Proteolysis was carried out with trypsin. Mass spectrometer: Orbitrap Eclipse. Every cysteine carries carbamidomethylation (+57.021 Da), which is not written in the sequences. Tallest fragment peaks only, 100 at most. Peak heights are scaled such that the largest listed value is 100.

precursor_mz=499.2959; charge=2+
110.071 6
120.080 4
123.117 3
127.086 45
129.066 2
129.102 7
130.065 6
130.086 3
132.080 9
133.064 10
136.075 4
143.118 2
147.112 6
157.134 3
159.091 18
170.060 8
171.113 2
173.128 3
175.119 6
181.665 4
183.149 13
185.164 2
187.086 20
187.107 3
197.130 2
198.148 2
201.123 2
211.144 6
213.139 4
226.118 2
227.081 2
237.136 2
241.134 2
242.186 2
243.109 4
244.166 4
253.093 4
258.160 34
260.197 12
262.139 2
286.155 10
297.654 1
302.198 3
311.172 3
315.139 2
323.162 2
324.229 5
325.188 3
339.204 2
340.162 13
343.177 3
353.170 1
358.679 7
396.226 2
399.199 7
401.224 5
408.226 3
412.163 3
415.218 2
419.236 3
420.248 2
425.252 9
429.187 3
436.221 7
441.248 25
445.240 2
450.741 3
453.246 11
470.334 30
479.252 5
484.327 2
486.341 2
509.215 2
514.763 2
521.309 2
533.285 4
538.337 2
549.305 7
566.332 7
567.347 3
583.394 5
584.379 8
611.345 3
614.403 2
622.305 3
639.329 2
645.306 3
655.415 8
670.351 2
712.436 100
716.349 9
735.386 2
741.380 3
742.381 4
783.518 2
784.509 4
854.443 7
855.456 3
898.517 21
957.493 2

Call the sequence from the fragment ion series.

The precursor has m/z 499.2959 and charge 2+, which gives a neutral mass of 996.577 Da.

Start at 19.018 (water plus a proton) and follow the y series from the C-terminus:
y1 147.112: +128.094 = K
y2 260.197: +113.085 = L/I
y4 470.334: +210.137 = a gap that could be L/I + P
y5 584.379: +114.045 = N
y6 655.415: +71.036 = A
y7 712.436: +57.021 = G
y8 898.517: +186.081 = W
MH+ exceeds the last y ion by 99.07, corresponding to V

b series, reading in from the N-terminus, initial value a proton (1.007):
b2 286.155: +285.148 = a gap that could be E + R, or V + W
b3 343.177: +57.022 = G

From these steps alone: VWGAN<gap 210.137>LK. Mass does not tell L from I, so L stands for either.

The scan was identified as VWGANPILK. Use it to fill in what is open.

The gap of 210.137 is PI, calculated 210.137.
Whole peptide: calculated 996.576 Da, measured 996.577.

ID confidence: 0.99
Peak labels:
int(GA)	129.066
y1-H2O+	129.102
y1-NH3+	130.086
y1+	147.112
W immonium	159.091
int(PI-CO)	183.149
int(PI)	211.144
y2-H2O+	242.186
int(GAN)	243.109
a2+	258.160
y2+	260.197
b2+	286.155
int(PIL)	324.229
int(NPI)	325.188
int(GANP)	340.162
b3+	343.177
int(ANPI)	396.226
int(WGAN)	429.187
y8-NH3++	441.248
y4+	470.334
y5-NH3+	567.347
y5+	584.379
y6+	655.415
y7+	712.436
y8+	898.517